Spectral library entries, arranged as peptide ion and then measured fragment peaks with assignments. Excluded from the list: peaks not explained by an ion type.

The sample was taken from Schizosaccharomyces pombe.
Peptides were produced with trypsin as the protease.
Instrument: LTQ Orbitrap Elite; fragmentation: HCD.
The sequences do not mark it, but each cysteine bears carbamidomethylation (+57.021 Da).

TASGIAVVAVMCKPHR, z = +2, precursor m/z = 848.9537
173.092	6	b2+
175.119	20	y1+
299.135	11	b4-H2O+
317.145	23	b4+
329.180	9	internal-ASGI
402.234	31	a5+
409.230	44	y3+
412.220	12	b5-H2O+
430.229	24	b5+
473.275	8	a6+
483.255	28	b6-H2O+
501.267	34	b6+
537.323	9	y4+
582.324	20	b7-H2O+
598.819	10	y10++
600.333	42	b7+
634.340	27	y11++
681.394	13	b8-H2O+
697.356	20	y5+
699.404	19	b8+
719.395	12	y13++
752.427	10	b9-H2O+
762.908	38	y14++
770.438	19	b9+
798.422	9	y15++
828.396	50	y6+
839.948	16	parent-H2O++
869.509	11	b10+
927.464	50	y7+
998.500	100	y8+
1097.568	98	y9+
1196.638	55	y10+
1267.675	85	y11+
1522.779	9	b15+
Certainty: near certain, 99%

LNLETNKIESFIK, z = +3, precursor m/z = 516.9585
129.102	8	y1-H2O+
130.084	4	y1-NH3+
147.113	12	y1+
200.139	17	a2+
211.108	13	b2-NH3+
215.137	4	internal-LE-CO
228.134	51	b2+
243.132	4	internal-LE
260.197	6	y2+
341.217	3	b3+
453.232	4	b4-NH3+
489.784	6	y8++
511.282	11	parent-NH3+++
531.797	4	y9-NH3++
540.308	40	y9++
595.824	10	y10-H2O++
604.829	31	y10++
623.340	15	y5+
652.369	4	y11-H2O++
652.868	7	y11-H2O++ isotope
661.371	100	y11++
709.880	34	y12-NH3++
718.392	94	y12++
736.425	12	y6+
796.418	3	b7-NH3+
864.511	4	y7+
978.564	4	y8+
1079.618	7	y9+
1208.641	4	y10+
Certainty: near certain, 99%